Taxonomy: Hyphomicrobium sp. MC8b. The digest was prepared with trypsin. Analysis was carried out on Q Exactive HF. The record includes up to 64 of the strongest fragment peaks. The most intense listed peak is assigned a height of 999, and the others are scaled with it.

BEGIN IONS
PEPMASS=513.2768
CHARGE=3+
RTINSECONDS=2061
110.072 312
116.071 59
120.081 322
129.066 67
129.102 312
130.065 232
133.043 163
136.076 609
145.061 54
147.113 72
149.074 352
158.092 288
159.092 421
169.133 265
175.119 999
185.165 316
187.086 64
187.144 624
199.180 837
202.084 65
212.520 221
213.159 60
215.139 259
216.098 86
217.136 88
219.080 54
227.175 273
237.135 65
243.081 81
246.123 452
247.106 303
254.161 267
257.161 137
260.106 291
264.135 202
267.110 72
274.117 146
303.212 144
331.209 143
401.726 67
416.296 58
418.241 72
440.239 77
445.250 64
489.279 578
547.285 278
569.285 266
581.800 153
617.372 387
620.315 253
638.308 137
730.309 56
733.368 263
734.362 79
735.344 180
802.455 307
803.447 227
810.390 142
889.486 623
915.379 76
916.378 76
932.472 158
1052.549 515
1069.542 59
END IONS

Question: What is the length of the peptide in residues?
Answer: 13 residues.

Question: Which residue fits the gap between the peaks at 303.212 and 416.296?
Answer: Subtraction gives 113.084, which matches the residue mass of leucine or isoleucine (L/I) (113.084).

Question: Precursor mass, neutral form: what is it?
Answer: Neutral mass: 1536.809 Da; formula: (m/z − 1.00728) × 3.

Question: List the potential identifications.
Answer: {"LLMQYSGQSNLKR": "99%"}

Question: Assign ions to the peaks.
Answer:
m/z 136.076: Imm-Y
m/z 158.092: y1-NH3
m/z 175.119: y1
m/z 199.180: a2
m/z 227.175: b2
m/z 257.161: y4-NH3++
m/z 303.212: y2
m/z 401.726: y7++
m/z 416.296: y3
m/z 445.250: y8++
m/z 581.800: y10-H2O++
m/z 617.372: y5
m/z 802.455: y7
m/z 889.486: y8
m/z 1052.549: y9
Apparently also in the isolation window: RPWEC(cam)ADMSQVR, charge 3, m/z 512.24; its peaks: b2 254.161, b3 440.239, y4 489.279, b4 569.285, y5 620.315, y6 735.344, b7 915.379